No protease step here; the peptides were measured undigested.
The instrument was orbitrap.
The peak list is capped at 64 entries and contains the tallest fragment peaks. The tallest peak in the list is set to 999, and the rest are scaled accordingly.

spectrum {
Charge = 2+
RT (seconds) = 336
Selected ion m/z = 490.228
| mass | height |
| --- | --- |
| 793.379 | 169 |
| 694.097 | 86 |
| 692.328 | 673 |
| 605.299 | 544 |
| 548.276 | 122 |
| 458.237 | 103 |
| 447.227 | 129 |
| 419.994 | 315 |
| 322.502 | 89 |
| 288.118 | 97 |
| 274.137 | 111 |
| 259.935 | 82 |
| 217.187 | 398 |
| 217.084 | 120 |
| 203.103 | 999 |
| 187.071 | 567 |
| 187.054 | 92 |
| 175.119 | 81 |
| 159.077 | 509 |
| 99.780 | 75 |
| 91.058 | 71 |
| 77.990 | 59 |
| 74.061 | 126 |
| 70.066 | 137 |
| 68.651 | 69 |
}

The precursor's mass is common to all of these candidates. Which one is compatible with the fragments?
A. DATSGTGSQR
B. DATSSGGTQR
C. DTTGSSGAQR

Answer: A (DATSGTGSQR).

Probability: 99%
Identified fragments: 74.061 imm(T), 159.077 a2, 175.119 y1, 187.071 b2, 288.118 b3, 447.227 y4, 548.276 y5, 605.299 y6, 692.328 y7, 793.379 y8